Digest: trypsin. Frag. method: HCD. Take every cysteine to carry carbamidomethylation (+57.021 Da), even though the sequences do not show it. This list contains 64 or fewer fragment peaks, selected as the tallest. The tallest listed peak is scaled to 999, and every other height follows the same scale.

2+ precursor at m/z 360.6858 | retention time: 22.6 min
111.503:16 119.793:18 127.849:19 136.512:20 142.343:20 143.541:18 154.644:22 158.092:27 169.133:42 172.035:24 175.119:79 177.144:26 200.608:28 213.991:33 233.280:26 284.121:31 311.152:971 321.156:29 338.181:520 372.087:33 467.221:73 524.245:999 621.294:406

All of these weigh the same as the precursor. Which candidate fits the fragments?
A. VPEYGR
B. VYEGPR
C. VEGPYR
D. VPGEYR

Best fit: D

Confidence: confident, 99%
Fragment ions:
158.09 → y1-NH3
169.13 → a2
175.12 → y1
284.12 → internal-PGE
311.15 → y5++
321.16 → y2-NH3
338.18 → y2
467.22 → y3
524.25 → y4
621.29 → y5